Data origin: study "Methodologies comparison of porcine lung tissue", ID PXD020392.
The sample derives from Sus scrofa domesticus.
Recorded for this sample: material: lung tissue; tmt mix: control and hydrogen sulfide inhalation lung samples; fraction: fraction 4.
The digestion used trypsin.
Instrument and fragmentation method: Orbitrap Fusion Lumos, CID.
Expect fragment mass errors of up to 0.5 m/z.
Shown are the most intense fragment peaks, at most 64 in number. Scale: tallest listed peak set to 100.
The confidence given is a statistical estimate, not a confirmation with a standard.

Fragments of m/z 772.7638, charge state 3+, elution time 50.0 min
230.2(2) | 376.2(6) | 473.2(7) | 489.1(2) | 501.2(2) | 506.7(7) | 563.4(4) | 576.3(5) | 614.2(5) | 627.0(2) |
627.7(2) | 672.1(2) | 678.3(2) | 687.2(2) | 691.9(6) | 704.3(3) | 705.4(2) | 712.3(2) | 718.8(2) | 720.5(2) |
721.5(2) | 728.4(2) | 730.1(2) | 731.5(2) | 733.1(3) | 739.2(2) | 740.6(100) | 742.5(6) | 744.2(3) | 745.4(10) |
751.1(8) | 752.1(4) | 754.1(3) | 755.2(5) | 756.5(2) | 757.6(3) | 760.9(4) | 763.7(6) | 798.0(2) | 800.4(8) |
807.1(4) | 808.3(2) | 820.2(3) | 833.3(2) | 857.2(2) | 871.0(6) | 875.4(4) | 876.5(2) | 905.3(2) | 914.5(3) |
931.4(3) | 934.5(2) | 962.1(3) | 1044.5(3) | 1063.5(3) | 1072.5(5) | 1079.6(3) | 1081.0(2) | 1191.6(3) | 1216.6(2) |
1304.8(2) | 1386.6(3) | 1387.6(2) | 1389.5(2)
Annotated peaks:
- 376.2: y1
- 506.7: b8++
- 563.4: b9++
- 576.3: y3
- 691.9: b11++
- 704.3: y4
- 712.3: y10-H2O++
- 742.5: b12++
- 745.4: b6-NH3
- 871.0: b14++
- 875.4: b7
- 876.5: b7 iso1
- 914.5: b15++
- 934.5: y6
- 1063.5: y7
- 1191.6: y8
Putative IDs:
1. [+229.1629]-ASVTSSLHIQETEQSLK[+229.1629] [99%]
PTMs: a TMT 6/10/11-plex tag on the N-terminus and a TMT 6/10/11-plex tag on K17; Elemental formula: C94[13C]8H172N24[15N]2O34; Monoisotopic mass: 2315.2738 Da; Precursor error: -1.8 ppm; Bond coverage: 10 of 16; Measured neutral mass: 2315.270 Da; Residues the ladder does not order: A1-L7